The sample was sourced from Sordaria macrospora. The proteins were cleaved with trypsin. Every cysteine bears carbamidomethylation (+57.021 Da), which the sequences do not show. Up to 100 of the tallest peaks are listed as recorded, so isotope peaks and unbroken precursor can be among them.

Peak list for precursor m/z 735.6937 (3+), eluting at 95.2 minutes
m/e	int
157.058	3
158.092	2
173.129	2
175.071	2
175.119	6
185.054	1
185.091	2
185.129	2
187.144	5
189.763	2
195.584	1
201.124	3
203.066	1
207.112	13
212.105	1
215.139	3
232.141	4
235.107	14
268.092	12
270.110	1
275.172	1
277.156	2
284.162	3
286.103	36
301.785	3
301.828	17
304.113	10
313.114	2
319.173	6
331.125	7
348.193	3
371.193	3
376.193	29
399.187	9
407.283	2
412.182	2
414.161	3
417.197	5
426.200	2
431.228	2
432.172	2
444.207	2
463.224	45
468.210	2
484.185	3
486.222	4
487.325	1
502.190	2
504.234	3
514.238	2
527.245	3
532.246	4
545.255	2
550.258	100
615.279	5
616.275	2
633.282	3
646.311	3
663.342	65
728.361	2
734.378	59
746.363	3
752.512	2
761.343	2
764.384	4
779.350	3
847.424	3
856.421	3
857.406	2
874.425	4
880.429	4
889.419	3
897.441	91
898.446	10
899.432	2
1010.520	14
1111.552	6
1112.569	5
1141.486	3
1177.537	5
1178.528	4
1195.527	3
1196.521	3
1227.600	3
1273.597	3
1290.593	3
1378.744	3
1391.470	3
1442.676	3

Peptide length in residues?
21 amino acid residues.

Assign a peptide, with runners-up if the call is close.
DSTLSFLTNDTIYALSSGSGR
Est. probability: 99%

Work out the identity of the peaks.
| m/z | ion |
|---|---|
| 158.09 | y1-NH3 |
| 173.13 | LS-CO internal |
| 175.07 | a2 |
| 175.12 | y1 |
| 185.05 | b2-H2O |
| 185.13 | AL internal |
| 187.14 | TL-CO internal |
| 201.12 | LS internal |
| 203.07 | b2 |
| 207.11 | SF-CO internal |
| 215.14 | TL internal |
| 232.14 | y2 |
| 235.11 | SF internal |
| 277.16 | IY internal |
| 286.10 | b3-H2O |
| 304.11 | b3 |
| 313.11 | TND-H2O internal |
| 319.17 | y3 |
| 331.13 | TND internal |
| 348.19 | LSF internal |
| 376.19 | y4 |
| 399.19 | b4-H2O |
| 417.20 | b4 |
| 432.17 | TNDT internal |
| 444.21 | LTND internal |
| 463.22 | y5 |
| 486.22 | b5-H2O |
| 504.23 | b5 |
| 532.25 | y6-H2O |
| 550.26 | y6 |
| 633.28 | b6-H2O |
| 646.31 | y7-NH3 |
| 663.34 | y7 |
| 746.36 | b7-H2O |
| 764.38 | b7 |
| 847.42 | b8-H2O |
| 897.44 | y9 |
| 898.45 | y9 iso1 |
| 1010.52 | y10 |
| 1177.54 | b11-H2O |

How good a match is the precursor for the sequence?
That is an error of -0.2 ppm, since the calculated m/z is 735.6938.